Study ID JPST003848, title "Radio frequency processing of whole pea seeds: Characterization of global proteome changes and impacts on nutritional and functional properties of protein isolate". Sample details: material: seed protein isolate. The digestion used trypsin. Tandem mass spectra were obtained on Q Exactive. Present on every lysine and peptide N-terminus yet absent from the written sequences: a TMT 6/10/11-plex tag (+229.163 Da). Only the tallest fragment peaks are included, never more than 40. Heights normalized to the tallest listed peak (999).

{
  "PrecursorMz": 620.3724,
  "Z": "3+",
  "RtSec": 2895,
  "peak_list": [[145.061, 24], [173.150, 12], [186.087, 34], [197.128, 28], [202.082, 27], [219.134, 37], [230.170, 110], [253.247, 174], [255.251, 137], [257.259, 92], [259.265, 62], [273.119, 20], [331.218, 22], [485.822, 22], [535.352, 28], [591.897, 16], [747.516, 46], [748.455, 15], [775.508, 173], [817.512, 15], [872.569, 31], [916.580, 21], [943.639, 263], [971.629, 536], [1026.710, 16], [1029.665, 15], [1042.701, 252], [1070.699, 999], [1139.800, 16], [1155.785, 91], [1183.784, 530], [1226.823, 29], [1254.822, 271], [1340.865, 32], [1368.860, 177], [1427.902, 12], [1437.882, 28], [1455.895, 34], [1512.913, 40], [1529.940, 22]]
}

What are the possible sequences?
- TSKPVVIANSGQLS, 0.99

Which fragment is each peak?
* 1070.699 = b6
* 971.629 = b5
* 1183.784 = b7
* 1254.822 = b8
* 943.639 = a5
* 1042.701 = a6
* 1368.860 = b9
* 775.508 = b3
* 230.170 = cleaved tag
* 1155.785 = a7
* 747.516 = a3
* 1512.913 = b11
* 219.134 = y2
* 186.087 = int. AN
* 1455.895 = b10
* 1340.865 = a9
* 872.569 = b4
* 1226.823 = a8
* 1437.882 = b10-H2O
* 197.128 = int. PV
* 202.082 = int. NS
* 145.061 = int. SG
* 331.218 = b1
* 273.119 = int. ANS
* 748.455 = b11-NH3++
* 1427.902 = a10